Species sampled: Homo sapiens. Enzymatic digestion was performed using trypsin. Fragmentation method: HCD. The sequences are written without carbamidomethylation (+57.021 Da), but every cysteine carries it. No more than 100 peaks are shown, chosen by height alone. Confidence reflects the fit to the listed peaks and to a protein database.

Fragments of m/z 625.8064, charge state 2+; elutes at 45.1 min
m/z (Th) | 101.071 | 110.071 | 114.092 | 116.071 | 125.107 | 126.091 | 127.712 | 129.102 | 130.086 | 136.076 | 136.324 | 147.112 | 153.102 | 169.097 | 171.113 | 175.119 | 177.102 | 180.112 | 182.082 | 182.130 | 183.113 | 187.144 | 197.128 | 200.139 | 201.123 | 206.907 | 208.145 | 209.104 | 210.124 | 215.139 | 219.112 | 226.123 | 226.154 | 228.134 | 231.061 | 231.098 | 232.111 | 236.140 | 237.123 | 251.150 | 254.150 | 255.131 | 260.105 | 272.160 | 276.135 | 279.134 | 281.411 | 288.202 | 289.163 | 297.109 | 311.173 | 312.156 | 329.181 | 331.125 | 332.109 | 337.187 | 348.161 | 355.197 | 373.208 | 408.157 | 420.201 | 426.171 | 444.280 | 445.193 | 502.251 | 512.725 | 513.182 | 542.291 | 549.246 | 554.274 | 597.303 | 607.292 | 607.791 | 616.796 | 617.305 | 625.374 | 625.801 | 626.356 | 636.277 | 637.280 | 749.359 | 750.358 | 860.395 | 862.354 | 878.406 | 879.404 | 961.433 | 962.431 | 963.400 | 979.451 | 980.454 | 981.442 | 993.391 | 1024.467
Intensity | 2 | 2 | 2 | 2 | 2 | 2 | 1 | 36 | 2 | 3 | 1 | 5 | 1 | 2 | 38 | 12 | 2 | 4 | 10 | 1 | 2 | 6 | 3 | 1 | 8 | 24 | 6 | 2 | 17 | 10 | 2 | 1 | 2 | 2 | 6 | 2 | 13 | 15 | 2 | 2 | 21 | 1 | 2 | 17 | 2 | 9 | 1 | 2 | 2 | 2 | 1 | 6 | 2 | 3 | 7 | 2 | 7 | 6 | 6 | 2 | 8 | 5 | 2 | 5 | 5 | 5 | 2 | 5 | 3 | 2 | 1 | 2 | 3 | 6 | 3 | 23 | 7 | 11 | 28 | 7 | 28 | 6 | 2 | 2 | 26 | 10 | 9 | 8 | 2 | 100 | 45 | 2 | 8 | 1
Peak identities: {"175.119": "y1 +R", "289.163": "y2 +N", "420.201": "y3 +M", "549.246": "y4 +E", "636.277": "y5 +S", "749.359": "y6 +I", "878.406": "y7 +E", "979.451": "y8 +T", "554.274": "y9^2 +K", "272.160": "b2 +(ac)-TK", "373.208": "b3 +T", "502.251": "b4 +E", "860.395": "y7-H2O", "961.433": "y8-H2O", "254.150": "b2-H2O", "255.131": "b2-NH3", "355.197": "b3-H2O", "116.071": "a1", "616.796": "p-H2O^2", "183.113": "internal IS-H2O", "201.123": "internal IS", "231.098": "internal TE", "637.280": "y5 iso1", "750.358": "y6 iso1", "879.404": "y7 iso1", "962.431": "y8-H2O iso1", "980.454": "y8 iso1"}
Peptide matches:
1) (ac)-TKTEISEMNR	99%
Mods: acetylation on the N-terminus; Monoisotopic mass: 1249.5973 Da; Precursor error: +0.8 ppm; Explained intensity: 50%; Bond coverage: 9 of 9; Protein match: Keratin, type II cytoskeletal 8 (KRT8, P05787); Residues: 303-312; Precursor neutral mass: 1249.598 Da; Order not shown by the fragments: none